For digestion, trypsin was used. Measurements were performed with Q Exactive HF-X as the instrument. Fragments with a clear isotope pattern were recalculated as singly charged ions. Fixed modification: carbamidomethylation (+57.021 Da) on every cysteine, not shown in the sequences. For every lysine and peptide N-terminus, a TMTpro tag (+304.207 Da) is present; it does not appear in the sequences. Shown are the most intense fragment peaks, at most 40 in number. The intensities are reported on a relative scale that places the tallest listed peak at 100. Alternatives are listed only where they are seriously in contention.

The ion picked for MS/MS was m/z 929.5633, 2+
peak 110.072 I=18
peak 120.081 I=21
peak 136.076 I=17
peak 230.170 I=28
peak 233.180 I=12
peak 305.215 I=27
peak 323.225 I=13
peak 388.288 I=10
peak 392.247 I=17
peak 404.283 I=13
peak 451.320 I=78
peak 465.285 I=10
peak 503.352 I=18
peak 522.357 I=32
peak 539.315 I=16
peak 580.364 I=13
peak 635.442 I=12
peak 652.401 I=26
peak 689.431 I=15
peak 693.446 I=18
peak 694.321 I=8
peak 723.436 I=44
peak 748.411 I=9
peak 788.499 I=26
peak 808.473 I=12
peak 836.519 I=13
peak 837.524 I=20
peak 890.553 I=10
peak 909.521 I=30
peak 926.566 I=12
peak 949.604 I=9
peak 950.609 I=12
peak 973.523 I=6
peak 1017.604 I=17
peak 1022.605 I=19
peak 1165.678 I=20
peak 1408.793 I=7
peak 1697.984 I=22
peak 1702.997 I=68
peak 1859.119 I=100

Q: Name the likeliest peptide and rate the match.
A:
- SFLAIITDLEK, secure

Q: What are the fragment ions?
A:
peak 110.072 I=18 ?
peak 120.081 I=21 immonium F
peak 136.076 I=17 ?
peak 230.170 I=28 ?
peak 233.180 I=12 ?
peak 305.215 I=27 intact tag
peak 323.225 I=13 ?
peak 388.288 I=10 ?
peak 392.247 I=17 b1
peak 404.283 I=13 ?
peak 451.320 I=78 y1
peak 465.285 I=10 ?
peak 503.352 I=18 ?
peak 522.357 I=32 ?
peak 539.315 I=16 b2
peak 580.364 I=13 y2
peak 635.442 I=12 ?
peak 652.401 I=26 b3
peak 689.431 I=15 ?
peak 693.446 I=18 y3
peak 694.321 I=8 ?
peak 723.436 I=44 b4
peak 748.411 I=9 ?
peak 788.499 I=26 ?
peak 808.473 I=12 y4
peak 836.519 I=13 b5
peak 837.524 I=20 ?
peak 890.553 I=10 ?
peak 909.521 I=30 y5
peak 926.566 I=12 ?
peak 949.604 I=9 b6
peak 950.609 I=12 ?
peak 973.523 I=6 ?
peak 1017.604 I=17 ?
peak 1022.605 I=19 y6
peak 1165.678 I=20 b8
peak 1408.793 I=7 ?
peak 1697.984 I=22 ?
peak 1702.997 I=68 ?
peak 1859.119 I=100 ?

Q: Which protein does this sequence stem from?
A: CASP8 and FADD-like apoptosis regulator isoform X1 (CFLAR, A0A9F5IEG9), residues 133 to 143.

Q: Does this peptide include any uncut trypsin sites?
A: No missed sites.

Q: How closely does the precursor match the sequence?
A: Compared with the calculated m/z (929.5627), the error amounts to +0.6 ppm.